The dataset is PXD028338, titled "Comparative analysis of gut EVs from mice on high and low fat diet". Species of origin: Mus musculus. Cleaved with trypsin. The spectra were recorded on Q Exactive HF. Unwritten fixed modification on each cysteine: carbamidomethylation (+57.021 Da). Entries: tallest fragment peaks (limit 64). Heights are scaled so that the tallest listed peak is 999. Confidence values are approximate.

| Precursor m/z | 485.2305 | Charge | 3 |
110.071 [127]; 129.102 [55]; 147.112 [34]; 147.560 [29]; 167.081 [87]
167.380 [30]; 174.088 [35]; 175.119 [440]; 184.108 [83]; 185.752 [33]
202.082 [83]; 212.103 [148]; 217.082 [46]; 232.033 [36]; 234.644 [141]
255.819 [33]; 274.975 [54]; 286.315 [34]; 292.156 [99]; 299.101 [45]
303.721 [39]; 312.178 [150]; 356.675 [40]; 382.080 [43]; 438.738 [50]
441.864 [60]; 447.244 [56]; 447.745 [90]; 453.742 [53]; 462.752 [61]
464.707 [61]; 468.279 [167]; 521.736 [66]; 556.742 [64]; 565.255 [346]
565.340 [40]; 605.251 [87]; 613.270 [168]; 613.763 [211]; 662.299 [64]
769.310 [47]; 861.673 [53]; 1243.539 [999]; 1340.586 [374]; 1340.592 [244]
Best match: IPNSNSEEDRHR
Assignment confidence: 0.99
PTMs: none
Elemental formula: C57H92N22O23
Share of listed intensity explained: 69%
Bond coverage: 9 of 11
Protein match: Transmembrane 4 L6 family member 20 (Tm4sf20, Q9CQY8)
Protein positions: 171-182
Residues the ladder does not order: N5-E7
Peak assignments:
| m/z | ion |
|---|---|
| 1243.539 | y10 |
| 175.119 | y1 |
| 565.255 | y9 2+ |
| 1340.592 | y11 |
| 613.763 | y10-NH3 2+ |
| 613.270 | y10-H2O 2+ |
| 468.279 | y3 |
| 312.178 | y2 |
| 212.103 | PN internal |
| 234.644 | y3 2+ |
| 110.071 | Imm-H |
| 292.156 | y4 2+ |
| 184.108 | PN-CO internal |
| 202.082 | NS internal |
| 521.736 | y8 2+ |
| 556.742 | y9-NH3 2+ |
| 217.082 | SE internal |
| 356.675 | y5 2+ |
| 174.088 | NS-CO internal |